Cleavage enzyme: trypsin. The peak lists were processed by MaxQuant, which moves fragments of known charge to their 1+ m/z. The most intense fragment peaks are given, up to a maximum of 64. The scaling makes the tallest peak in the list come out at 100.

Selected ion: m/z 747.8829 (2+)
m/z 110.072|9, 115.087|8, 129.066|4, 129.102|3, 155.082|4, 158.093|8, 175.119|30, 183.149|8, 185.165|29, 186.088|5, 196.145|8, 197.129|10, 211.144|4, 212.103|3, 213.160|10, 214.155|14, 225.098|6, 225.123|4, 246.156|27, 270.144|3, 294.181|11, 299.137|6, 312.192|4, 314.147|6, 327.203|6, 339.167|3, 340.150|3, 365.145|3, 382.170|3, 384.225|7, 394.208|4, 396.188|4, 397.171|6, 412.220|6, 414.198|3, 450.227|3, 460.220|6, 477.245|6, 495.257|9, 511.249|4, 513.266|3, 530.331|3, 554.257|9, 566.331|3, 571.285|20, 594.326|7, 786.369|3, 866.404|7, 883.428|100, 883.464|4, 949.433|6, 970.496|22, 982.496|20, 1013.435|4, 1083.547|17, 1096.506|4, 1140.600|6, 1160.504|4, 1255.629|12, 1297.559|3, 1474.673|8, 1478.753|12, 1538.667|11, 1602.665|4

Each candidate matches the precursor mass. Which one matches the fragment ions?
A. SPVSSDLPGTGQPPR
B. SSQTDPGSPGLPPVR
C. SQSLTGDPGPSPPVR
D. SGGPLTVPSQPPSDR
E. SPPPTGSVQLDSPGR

Option: D; peptide: SGGPLTVPSQPPSDR.

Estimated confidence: confident
What each peak is:
* 175.119 = y1
* 571.285 = y5
* 786.369 = y7
* 883.428 = y8
* 982.496 = y9
* 1083.547 = y10
* 299.137 = b4
* 412.220 = b5
* 513.266 = b6
* 158.093 = y1-NH3
* 554.257 = y5-NH3
* 866.404 = y8-NH3
* 394.208 = b5-H2O
* 495.257 = b6-H2O
* 594.326 = b7-H2O
* 384.225 = a5
* 155.082 = int. GP
* 183.149 = int. PL-CO
* 197.129 = int. VP
* 211.144 = int. PL
* 212.103 = int. GGP
* 294.181 = int. PLT-H2O
* 312.192 = int. PLT
* 397.171 = int. PPSD